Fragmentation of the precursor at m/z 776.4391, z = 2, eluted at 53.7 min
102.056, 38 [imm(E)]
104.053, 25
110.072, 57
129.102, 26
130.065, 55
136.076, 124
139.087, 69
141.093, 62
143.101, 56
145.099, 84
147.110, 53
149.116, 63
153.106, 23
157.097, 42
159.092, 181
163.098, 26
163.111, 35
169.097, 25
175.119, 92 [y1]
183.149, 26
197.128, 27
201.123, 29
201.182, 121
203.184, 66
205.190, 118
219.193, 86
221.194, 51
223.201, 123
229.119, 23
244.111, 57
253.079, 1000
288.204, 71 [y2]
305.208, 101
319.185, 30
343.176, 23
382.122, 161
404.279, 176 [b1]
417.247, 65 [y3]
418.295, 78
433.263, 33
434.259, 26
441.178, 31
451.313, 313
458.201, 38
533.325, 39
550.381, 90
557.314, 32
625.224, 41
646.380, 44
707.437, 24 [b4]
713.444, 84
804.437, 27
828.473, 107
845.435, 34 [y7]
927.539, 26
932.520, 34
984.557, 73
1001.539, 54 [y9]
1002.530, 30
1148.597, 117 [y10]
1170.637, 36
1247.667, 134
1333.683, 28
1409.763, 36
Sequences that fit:
1. [iTRAQ8plex]-VFGVALEDELR 0.80
Measured neutral mass: 1550.864 Da

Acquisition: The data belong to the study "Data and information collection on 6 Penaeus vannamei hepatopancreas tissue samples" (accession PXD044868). The biological source of the sample is Penaeus vannamei. Recorded for this sample: material: hepatopancreas; treatment: white spot syndrome virus infection; time: 12 h post infection. Protease: trypsin. The data come from Q Exactive HF.